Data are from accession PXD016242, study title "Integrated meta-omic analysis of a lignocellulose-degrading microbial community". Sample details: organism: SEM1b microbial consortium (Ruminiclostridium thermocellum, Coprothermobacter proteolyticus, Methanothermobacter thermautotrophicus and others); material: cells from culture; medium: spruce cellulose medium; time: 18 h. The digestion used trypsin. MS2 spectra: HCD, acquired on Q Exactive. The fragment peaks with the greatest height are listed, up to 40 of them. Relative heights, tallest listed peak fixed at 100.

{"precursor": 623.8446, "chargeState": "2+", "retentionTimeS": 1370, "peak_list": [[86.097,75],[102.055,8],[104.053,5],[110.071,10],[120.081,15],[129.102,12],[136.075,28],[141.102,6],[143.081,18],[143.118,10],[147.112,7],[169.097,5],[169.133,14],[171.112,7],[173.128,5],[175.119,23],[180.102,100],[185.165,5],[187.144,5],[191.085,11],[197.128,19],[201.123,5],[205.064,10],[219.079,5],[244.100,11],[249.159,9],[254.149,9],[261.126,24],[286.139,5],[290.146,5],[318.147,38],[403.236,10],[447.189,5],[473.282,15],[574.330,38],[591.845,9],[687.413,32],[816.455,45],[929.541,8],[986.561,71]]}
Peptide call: LM(+15.99)GLEITGGIAR
Posterior probability: 0.99
Modifications: oxidation on M2; Precursor mass error: -0.4 ppm; Share of listed intensity explained: 61%; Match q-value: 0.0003; Protein: Aminomethyltransferase (gcvT, B5Y9D5); Location: 281-292; Precursor neutral mass: 1245.675 Da; Stretches of unproven order: L1-M2, G8-A11
Assignments:
m/z 86.097: imm L/I
m/z 102.055: imm E
m/z 104.053: imm M
m/z 143.118: internal GL-CO
m/z 171.112: internal GL
m/z 175.119: y_1
m/z 197.128: b_2-CH4SO
m/z 205.064: internal M(+15.99)G
m/z 254.149: b_3-CH4SO
m/z 261.126: b_2
m/z 318.147: b_3
m/z 447.189: internal M(+15.99)GLE
m/z 473.282: y_5
m/z 574.330: y_6
m/z 591.845: precursor-CH4SO(2+)
m/z 687.413: y_7
m/z 816.455: y_8
m/z 929.541: y_9
m/z 986.561: y_10